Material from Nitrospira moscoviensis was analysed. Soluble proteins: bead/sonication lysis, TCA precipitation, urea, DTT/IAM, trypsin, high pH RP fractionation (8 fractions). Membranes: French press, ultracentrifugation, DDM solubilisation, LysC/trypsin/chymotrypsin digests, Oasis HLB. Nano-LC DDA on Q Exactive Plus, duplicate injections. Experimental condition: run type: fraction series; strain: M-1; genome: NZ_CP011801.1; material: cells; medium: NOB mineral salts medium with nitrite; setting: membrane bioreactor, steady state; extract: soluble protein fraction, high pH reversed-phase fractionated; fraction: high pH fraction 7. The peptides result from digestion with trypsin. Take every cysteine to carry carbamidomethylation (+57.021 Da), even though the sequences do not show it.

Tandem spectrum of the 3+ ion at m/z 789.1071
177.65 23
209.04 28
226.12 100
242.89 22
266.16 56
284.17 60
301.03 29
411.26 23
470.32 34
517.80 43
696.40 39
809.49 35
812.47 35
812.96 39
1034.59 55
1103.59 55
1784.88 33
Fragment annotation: {"y2": 284.17, "y6": 696.40, "y7": 809.49, "y9": 1034.59, "y9²⁺": 517.80, "y2-H2O": 266.16}
Best candidate: VKDLVQLLDGSYPQIGELIHK, uncertain
Measured neutral mass: 2364.299 Da